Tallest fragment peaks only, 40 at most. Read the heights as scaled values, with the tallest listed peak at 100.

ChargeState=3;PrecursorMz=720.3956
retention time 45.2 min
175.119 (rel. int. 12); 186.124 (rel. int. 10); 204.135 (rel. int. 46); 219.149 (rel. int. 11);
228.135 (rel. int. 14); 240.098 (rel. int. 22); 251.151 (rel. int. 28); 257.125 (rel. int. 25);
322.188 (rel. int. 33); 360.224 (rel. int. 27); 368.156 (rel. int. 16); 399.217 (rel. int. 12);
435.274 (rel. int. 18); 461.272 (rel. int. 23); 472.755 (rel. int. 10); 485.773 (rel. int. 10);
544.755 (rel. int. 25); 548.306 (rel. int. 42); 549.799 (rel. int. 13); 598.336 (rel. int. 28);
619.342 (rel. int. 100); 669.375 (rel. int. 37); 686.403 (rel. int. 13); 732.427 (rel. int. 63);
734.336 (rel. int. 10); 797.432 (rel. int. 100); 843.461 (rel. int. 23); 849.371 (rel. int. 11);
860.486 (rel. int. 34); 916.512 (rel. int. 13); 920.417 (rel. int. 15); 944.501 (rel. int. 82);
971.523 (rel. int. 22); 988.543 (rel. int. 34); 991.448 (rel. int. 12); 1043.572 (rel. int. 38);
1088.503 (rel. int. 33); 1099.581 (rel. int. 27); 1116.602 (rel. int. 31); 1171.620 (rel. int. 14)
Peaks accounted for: {"y9": 916.512, "y11 +SL": 1116.602, "y13^2+ +VR": 686.403, "b10": 1043.572, "b16^2+": 843.461, "b19^2+ +ANA": 971.523, "y11-NH3": 1099.581, "y11-H2O^2+": 549.799}
Interpretation: GFAVVAGE(+57.02)VRSLAQRSANAAK (confidence 30%); else something else (confidence 70%)
Neutral mass: 2158.165 Da

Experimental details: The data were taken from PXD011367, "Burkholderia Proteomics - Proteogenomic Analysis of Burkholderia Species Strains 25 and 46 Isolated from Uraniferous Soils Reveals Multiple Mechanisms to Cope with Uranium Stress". The specimen is from Burkholderia sp. H5.7(2011). Recorded for this sample: strain: SRS-46; genome: SAMN08567954; material: cells; treatment: untreated (no uranium); dose: 0 µM uranium; time: 1 day; medium: 4 M medium with 0.04% yeast extract. Protein cleavage by trypsin. Note that the instrument was Q Exactive.